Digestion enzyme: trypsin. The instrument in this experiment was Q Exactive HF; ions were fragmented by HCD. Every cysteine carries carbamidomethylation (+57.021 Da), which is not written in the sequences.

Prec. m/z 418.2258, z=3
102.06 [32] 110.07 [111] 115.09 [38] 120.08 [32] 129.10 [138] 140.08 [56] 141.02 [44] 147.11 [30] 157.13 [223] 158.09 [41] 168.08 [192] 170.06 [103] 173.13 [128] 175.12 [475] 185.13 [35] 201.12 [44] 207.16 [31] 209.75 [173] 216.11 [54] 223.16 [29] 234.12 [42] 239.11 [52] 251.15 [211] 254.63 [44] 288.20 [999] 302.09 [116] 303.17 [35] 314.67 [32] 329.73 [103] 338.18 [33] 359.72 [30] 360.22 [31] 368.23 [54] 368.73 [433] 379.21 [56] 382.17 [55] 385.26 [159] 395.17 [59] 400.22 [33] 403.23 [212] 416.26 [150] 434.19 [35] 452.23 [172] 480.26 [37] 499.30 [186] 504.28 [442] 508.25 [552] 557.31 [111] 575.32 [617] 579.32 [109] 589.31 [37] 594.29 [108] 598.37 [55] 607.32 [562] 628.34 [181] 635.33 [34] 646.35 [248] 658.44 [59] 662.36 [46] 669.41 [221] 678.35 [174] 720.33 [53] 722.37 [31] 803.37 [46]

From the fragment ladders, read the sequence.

The precursor appears at m/z 418.2258 with charge 3+; its neutral mass is 1251.656 Da.

y-ion ladder, read starting at the C-terminus, from H2O plus a proton (19.018):
y1 175.12: +156.10 = R
y2 288.20: +113.08 = L/I
y3 403.23: +115.03 = D
y4 504.28: +101.05 = T
y5 575.32: +71.04 = A
y6 646.35: +71.03 = A
Spacing between the final y ion and MH+: 606.31 = a gap of unknown composition

Start at 1.007 (a proton) and follow the b series from the N-terminus:
b2 251.15: +250.14 = maybe H + L/I; order not shown
b? 379.21: +128.06 = maybe Q, or A + G; order not shown
b? 508.25: +129.04 = E
b? 607.32: +99.07 = V
b? 678.35: +71.03 = A

Reading, N- to C-terminus: (250.14 Da)(128.06 Da)EVAATDLR (unresolved stretches are given as masses). Read L as L or I.

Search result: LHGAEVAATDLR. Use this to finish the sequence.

250.14 = LH (calculated 250.143)
128.06 = GA (calculated 128.059)
Whole peptide: calculated 1251.657 Da, measured 1251.656.

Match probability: 99%
Labelled peaks:
ion	m/z
y1	175.12
y2	288.20
y3	403.23
y4	504.28
y5	575.32
y6	646.35
b2	251.15
b4	379.21
b5	508.25
b5^2	254.63
b6	607.32
b7	678.35
y1-17	158.09
y6-18	628.34
y6-18^2	314.67
b6-18	589.31
a2	223.16
internal HGAE	395.17
imm E	102.06
imm H	110.07